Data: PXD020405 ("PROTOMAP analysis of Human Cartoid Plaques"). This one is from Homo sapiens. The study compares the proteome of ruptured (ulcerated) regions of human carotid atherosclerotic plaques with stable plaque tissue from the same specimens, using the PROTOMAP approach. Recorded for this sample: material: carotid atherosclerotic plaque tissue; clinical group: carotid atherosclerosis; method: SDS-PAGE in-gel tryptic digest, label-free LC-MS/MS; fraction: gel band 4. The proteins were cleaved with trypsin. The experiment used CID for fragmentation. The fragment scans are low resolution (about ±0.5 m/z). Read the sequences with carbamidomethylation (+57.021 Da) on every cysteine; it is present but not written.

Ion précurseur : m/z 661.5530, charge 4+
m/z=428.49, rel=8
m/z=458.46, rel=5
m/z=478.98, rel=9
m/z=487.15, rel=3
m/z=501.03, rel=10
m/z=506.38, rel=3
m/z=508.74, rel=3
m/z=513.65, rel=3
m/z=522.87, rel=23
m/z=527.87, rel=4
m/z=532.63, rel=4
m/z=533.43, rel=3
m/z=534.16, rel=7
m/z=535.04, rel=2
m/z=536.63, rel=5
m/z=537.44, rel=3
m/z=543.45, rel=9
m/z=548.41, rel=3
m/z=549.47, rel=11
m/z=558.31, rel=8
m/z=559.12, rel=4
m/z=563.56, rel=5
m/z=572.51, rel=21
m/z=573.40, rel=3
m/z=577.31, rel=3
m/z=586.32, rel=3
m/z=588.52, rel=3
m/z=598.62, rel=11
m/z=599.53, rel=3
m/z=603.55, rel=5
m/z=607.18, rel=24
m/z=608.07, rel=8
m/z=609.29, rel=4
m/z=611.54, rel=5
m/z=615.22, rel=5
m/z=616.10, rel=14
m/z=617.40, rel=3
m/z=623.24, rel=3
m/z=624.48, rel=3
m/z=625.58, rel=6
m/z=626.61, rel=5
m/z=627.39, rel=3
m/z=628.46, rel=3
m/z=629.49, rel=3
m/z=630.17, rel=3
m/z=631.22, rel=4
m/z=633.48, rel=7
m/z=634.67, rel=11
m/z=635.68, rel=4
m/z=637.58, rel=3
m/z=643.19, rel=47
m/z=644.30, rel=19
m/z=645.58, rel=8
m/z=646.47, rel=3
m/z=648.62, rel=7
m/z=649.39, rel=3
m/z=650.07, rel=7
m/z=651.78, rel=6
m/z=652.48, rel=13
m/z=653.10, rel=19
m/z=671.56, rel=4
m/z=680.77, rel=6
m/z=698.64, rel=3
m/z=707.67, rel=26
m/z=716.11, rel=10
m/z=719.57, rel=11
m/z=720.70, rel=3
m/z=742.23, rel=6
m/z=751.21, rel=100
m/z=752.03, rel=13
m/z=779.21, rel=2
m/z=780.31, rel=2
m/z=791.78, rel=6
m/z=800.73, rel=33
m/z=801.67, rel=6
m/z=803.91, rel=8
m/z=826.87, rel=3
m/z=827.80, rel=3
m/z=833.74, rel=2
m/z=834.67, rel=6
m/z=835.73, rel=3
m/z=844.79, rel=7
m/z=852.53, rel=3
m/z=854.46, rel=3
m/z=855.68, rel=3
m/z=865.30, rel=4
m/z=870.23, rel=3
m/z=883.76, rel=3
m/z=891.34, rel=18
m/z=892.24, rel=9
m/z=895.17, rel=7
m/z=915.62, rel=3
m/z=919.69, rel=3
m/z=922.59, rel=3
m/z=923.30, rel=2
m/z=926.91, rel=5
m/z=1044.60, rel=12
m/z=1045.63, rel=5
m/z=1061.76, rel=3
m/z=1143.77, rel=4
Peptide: AAARGEDEDEVSEAQETPDHAIFR (high)
Modifications: none
Elemental formula: C109H167N33O44
Theoretical neutral mass: 2642.1845 Da
Matched intensity: 37%
Bond coverage: 9 of 23
Observed mass: 2642.183 Da
Residues whose order the peaks leave open: A1-D9, E13-A14, P18-H20, A21-R24
Annotated peaks: 478.98 (y_8(2+)) | 506.38 (y_4) | 522.87 (b_10(2+)) | 543.45 (y_9(2+)) | 572.51 (b_11(2+)) | 616.10 (b_12(2+)) | 643.19 (y_11(2+) or y_5) | 716.11 (b_14(2+)) | 751.21 (y_13(2+)) | 800.73 (y_14(2+)) | 855.68 (y_7) | 915.62 (b_9) | 1044.60 (b_10 or y_18(2+)) | 1143.77 (b_11)